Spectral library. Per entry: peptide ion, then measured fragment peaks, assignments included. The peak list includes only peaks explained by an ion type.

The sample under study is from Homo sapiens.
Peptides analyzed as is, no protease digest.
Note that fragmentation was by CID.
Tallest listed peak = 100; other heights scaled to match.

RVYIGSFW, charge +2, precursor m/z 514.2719
205.097	28	y1
256.176	1	b2
334.176	2	int(YIG)
352.164	16	y2
403.221	3	b7-H2O^2
419.239	9	b3
439.196	3	y3
496.218	13	y4
532.323	17	b4
589.346	3	b5
609.301	9	y5
658.363	2	b6-H2O
676.375	20	b6
772.364	2	y6
805.432	3	b7-H2O
823.444	100	b7
Probability correct: 99%

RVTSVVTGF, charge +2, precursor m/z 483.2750
166.086	26	y1
223.107	31	y2
324.154	66	y3
391.726	13	b8-H2O^2
423.224	25	y4
543.322	11	b5
642.392	100	b6
743.440	81	b7
800.462	54	b8
Probability correct: 99%

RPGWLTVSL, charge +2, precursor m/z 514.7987
219.133	34	y2
254.161	11	b2
318.202	5	y3
396.729	11	b7-H2O^2
405.733	10	b7^2
440.243	19	b8-H2O^2
497.262	5	b4
532.335	5	y5
610.345	16	b5
711.390	20	b6
810.461	100	b7
897.493	24	b8
898.496	25	b8 13C
Probability correct: 99%

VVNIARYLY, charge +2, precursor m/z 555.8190
171.149	4	a2
182.081	20	y1
199.144	5	b2
277.154	2	y2-H2O
295.164	5	y2
313.186	10	b3
327.203	1	b6^2
398.275	8	a4
400.225	1	b7-NH3^2
408.738	6	b7^2
426.270	12	b4
456.771	9	b8-NH3^2
458.227	4	y3
465.281	44	b8^2
480.280	2	b5-NH3
497.310	4	b5
614.328	10	y4
653.408	10	b6
685.365	42	y5
798.449	9	y6
816.471	25	b7
912.492	39	y7
929.554	100	b8
Probability correct: 99%